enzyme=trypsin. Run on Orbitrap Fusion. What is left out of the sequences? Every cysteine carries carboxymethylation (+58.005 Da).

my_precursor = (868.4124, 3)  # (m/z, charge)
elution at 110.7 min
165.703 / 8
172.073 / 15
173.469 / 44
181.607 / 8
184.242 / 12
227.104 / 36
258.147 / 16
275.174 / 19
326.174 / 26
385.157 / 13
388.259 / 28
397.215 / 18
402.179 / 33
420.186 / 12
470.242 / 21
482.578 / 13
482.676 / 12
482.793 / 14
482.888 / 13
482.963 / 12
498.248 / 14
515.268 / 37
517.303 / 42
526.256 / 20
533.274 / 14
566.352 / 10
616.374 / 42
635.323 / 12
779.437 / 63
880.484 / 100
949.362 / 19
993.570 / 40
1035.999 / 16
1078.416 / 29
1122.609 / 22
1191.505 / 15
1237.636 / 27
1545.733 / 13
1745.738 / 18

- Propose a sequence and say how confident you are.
  GNFTLPEVAECFDEITYVELQK (almost certain)

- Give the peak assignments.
  275.174 y2, 388.259 y3, 517.303 y4, 616.374 y5, 779.437 y6, 880.484 y7, 993.570 y8, 1122.609 y9, 1237.636 y10, 1545.733 y12, 1035.999 y17^2, 172.073 b2, 420.186 b4, 533.274 b5, 258.147 y2-17, 402.179 b4-18, 515.268 b5-18, 227.104 internal PE, 326.174 internal PEV, 526.256 internal PEVAE

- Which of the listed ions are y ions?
  y2, y3, y4, y5, y6, y7, y8, y9, y10, y12 and y17.

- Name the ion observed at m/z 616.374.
  m/z 616.374 is due to y5, that is, the last 5 residues (VELQK), charge 1+.